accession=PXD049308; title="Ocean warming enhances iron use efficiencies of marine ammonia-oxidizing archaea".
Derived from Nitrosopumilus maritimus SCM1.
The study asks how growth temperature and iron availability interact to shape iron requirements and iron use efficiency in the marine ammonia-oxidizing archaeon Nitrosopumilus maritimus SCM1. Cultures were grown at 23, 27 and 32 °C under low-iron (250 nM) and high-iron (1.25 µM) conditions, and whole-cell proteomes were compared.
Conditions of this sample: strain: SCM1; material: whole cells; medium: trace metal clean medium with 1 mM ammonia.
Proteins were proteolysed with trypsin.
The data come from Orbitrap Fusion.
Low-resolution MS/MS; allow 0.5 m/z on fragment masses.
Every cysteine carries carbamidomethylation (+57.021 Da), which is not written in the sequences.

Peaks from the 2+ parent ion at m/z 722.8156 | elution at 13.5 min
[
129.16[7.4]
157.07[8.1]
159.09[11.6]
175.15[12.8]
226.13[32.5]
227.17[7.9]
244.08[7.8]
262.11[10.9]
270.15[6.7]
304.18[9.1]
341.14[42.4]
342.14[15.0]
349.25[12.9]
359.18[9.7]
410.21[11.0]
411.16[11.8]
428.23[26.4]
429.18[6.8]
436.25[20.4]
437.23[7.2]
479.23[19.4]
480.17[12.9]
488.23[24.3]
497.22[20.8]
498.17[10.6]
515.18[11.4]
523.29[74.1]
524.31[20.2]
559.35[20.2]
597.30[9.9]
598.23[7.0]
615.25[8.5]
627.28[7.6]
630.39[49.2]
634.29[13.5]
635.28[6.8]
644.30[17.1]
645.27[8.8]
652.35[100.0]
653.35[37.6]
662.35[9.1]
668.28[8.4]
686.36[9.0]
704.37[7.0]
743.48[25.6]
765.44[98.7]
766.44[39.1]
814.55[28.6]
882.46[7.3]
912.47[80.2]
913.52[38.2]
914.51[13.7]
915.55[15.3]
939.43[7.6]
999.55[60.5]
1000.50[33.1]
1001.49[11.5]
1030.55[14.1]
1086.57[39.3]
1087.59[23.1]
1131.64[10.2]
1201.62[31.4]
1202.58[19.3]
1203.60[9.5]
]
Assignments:
175.15  y1
262.11  y2
349.25  y3
436.25  y4
523.29  y5
652.35  y6
765.44  y7
912.47  y8
999.55  y9
1086.57  y10
1201.62  y11
244.08  b2
359.18  b3
157.07  y1-18
634.29  y6-18
226.13  b2-18
341.14  b3-18
428.23  b4-18
515.18  b5-18
662.35  b6-18
437.23  y4 iso1
524.31  y5 iso1
653.35  y6 iso1
766.44  y7 iso1
913.52  y8 iso1
1000.50  y9 iso1
1087.59  y10 iso1
1202.58  y11 iso1
Ranked matches:
1. ENDSSFLESSSSR - 99%
Mods: none
Formula: C57H89N17O27
Explained intensity: 66%
Cleavages seen: 11 of 12
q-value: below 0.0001
Source protein: Uncharacterized protein (Nmar_1246, A9A1G3)
Species: Nitrosopumilus maritimus
Observed mass: 1443.617 Da